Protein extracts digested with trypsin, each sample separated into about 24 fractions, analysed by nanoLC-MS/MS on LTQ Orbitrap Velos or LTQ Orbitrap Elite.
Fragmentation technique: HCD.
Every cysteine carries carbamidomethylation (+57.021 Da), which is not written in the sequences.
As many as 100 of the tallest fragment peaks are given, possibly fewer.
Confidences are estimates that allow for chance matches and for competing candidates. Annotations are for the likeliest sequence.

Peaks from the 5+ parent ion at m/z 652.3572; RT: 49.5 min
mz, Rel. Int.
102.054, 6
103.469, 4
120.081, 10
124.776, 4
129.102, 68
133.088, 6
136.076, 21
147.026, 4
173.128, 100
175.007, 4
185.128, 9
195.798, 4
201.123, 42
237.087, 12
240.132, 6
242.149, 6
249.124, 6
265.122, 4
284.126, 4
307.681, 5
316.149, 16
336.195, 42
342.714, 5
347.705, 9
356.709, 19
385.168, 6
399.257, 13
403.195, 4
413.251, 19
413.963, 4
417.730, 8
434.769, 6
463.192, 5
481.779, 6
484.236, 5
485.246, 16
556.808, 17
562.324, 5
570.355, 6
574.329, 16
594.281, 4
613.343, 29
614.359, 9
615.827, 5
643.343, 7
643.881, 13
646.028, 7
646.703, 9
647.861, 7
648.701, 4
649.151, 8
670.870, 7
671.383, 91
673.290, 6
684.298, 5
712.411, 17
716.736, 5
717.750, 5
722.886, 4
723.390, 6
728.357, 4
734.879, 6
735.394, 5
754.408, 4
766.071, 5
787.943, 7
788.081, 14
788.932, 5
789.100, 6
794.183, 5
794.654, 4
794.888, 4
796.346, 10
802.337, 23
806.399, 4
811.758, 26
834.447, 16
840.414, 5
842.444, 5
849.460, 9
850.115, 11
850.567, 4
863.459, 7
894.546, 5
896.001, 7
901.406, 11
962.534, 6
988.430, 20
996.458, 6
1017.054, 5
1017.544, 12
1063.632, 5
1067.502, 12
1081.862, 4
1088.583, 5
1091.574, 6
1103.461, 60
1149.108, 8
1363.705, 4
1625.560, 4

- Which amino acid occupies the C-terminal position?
  Residue: arginine (R).

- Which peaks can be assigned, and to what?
  671.383: y6+
336.195: y6++
613.343: b6+
811.758: y21+++
136.076: imm(Y)
356.709: b7++
413.251: b8++
712.411: b7+
556.808: b11++
485.246: b5+
834.447: y7+
574.329: y5+
788.081: y20+++
347.705: b7-H2O++
849.460: y22+++
417.730: y7++
787.943: y13++
1091.574: y9+
102.054: imm(E)
734.879: b14++
481.779: y8++
962.534: y8+
723.390: y12-NH3++ iso1
766.071: b21+++
1017.054: y17++
842.444: b16++
754.408: y19+++
722.886: y12-NH3++

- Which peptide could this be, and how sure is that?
  AREGAKVIATDINESKLQELEKYPGIQTR - confident

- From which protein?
  Dehydrogenase/reductase SDR family member 6 (BDH2, Q9BUT1), residues 27 to 55.